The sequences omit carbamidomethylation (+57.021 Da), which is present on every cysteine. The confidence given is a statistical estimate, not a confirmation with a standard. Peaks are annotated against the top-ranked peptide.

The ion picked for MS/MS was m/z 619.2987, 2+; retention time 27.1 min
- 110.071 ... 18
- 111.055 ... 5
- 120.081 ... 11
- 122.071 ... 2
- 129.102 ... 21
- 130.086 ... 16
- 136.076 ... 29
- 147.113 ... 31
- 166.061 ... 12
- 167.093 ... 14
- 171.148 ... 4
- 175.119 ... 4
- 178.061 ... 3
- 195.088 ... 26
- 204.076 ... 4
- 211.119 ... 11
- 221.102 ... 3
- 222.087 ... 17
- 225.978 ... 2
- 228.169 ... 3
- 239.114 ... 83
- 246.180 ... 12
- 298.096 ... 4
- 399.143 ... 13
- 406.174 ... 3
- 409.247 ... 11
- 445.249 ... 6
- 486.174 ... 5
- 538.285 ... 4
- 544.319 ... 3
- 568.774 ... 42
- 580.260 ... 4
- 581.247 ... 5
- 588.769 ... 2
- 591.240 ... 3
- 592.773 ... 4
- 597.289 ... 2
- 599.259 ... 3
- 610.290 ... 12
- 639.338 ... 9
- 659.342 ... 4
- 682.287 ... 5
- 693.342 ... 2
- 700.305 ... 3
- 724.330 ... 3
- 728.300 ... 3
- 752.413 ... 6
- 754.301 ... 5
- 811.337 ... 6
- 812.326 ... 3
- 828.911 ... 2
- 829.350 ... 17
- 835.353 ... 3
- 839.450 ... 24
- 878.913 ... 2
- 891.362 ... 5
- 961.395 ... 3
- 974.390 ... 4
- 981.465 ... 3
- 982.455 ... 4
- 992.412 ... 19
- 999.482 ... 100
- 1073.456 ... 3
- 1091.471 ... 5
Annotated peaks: 147.113 = y1 +K; 246.180 = y2 +V; 409.247 = y3 +Y; 538.285 = y4 +E; 639.338 = y5 +T; 752.413 = y6 +L; 839.450 = y7 +S; 999.482 = y8 +C; 568.774 = y9++ +H; 239.114 = b2 +TH; 399.143 = b3 +C; 486.174 = b4 +S; 599.259 = b5 +L; 700.305 = b6 +T; 829.350 = b7 +E; 992.412 = b8 +Y; 1091.471 = b9 +V; 129.102 = y1-H2O; 130.086 = y1-NH3; 228.169 = y2-H2O; 981.465 = y8-H2O; 982.455 = y8-NH3; 221.102 = b2-H2O; 581.247 = b5-H2O; 682.287 = b6-H2O; 811.337 = b7-H2O; 406.174 = b7-H2O++; 974.390 = b8-H2O; 1073.456 = b9-H2O; 211.119 = a2; 610.290 = parent-H2O++; 298.096 = internal HC; 110.071 = imm H; 136.076 = imm Y
Peptide: THCSLTEYVK (firm, 99%)
Formula: C53H84N14O18S; Monoisotopic mass: 1236.5809 Da; Precursor error: +1.6 ppm; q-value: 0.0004

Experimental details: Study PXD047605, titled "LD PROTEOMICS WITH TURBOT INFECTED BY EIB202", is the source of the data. This sample is of Scophthalmus maximus origin. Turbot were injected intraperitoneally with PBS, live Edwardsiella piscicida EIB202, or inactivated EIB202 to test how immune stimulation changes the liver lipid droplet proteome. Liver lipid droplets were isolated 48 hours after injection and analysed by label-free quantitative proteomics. The protein sample was treated with trypsin for digestion. Mass spectrometer: Q Exactive HF. Fragmentation method: HCD.